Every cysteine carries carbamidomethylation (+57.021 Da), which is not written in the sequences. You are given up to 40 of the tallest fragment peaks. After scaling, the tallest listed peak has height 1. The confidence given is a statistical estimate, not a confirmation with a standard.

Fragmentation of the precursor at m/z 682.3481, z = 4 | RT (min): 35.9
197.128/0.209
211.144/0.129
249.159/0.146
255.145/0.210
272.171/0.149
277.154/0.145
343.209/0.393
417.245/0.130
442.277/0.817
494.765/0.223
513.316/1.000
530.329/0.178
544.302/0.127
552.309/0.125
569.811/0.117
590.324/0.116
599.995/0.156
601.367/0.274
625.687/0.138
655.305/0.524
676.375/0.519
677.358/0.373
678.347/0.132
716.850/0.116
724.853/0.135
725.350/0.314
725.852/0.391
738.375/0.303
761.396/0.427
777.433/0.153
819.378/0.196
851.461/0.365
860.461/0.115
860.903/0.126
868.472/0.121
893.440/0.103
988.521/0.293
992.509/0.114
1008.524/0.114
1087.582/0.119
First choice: AIAGPPSTTATLVHAQGTCDTYAVAPR (confidence 0.60); else something unlisted (confidence 0.40)
Ion assignments: y2-NH3 = 255.145, y2 = 272.171, y3 = 343.209, y4 = 442.277, y5 = 513.316, y6 = 676.375, b8-H2O = 677.358, y7 = 777.433

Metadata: Proteins were digested with trypsin. Acquisition details: instrument Q Exactive HF, fragmentation HCD.